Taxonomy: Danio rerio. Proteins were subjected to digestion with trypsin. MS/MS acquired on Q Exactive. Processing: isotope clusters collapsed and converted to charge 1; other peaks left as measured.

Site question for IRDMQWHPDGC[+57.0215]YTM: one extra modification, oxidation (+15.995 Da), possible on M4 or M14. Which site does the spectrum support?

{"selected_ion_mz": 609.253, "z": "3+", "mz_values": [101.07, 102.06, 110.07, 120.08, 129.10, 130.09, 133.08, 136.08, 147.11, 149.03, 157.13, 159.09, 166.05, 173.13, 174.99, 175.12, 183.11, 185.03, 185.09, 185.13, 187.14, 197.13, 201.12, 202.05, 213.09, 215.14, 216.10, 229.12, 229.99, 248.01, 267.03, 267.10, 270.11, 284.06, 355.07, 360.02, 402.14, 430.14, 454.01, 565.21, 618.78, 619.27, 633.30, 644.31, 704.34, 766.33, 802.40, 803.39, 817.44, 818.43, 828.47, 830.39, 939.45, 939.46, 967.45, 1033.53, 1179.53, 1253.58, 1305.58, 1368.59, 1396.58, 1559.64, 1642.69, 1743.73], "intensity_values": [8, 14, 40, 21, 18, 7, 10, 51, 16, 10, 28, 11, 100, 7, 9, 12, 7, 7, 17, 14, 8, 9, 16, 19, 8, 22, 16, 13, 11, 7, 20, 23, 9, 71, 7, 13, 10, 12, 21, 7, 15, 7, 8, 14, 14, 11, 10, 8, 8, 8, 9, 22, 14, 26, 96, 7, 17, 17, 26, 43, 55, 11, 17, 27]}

Looking at y1 at 166.05, b7 at 967.45 and b11 at 1396.58, the match is with M14, not with M4. site: M14 | peptide: IRDMQWHPDGC[+57.0215]YTM[+15.9949].

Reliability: 99%
Annotated peaks:
- y1, 166.05
- y2, 267.10
- b5, 644.31
- b6, 830.39
- b7, 967.45
- b9, 1179.53
- b10(2+), 618.78
- b11, 1396.58
- b12, 1559.64
- y1-CH4SO, 102.06
- b13-H2O, 1642.69
- a6, 802.40
- a7, 939.46
- a11, 1368.59
- internal PDG, 270.11
- internal PDGC[+57.0215], 430.14
- immonium Q, 101.07
- immonium H, 110.07
- immonium Y, 136.08
- immonium W, 159.09